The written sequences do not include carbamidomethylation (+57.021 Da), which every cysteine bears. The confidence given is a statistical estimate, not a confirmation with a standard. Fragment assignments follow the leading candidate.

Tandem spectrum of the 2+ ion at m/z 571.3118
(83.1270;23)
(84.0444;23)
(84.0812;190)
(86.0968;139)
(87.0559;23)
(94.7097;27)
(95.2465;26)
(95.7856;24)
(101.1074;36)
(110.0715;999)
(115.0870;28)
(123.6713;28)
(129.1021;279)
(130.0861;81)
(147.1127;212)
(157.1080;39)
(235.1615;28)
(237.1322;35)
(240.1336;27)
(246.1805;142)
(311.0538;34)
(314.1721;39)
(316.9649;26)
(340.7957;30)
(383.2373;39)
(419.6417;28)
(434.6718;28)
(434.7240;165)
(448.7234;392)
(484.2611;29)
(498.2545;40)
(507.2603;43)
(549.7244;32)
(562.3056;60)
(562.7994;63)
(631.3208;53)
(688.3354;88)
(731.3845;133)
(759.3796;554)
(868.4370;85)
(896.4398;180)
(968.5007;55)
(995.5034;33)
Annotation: 147.11 [y1], 246.18 [y2], 383.24 [y3], 631.32 [b5], 688.34 [b6], 759.38 [b7], 896.44 [b8], 448.72 [b8(2+)], 995.50 [b9], 498.25 [b9(2+)], 129.10 [y1-18], 130.09 [y1-17], 484.26 [b4-18], 731.38 [a7], 868.44 [a8], 562.31 [p-18(2+)], 562.80 [p-17(2+)], 237.13 [internal-HV], 84.04 [imm(E-18)], 84.08 [imm(K-17)], 86.10 [imm(L/I)], 101.11 [imm(K)], 110.07 [imm(H)]
Call: RMTLEGAHVK (99%)
Mods: none | Molecular formula: C48H84N16O14S | Mass error: +1.5 ppm | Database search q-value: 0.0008 | Taxon: Pseudoramibacter alactolyticus

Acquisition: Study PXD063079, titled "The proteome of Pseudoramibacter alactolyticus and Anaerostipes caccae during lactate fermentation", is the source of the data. The study covers Anaerostipes caccae and Pseudoramibacter alactolyticus. Recorded for this sample: material: cells; time: mid-exponential phase. The peptides result from digestion with trypsin. The spectra come from Q Exactive, and fragmentation was by HCD.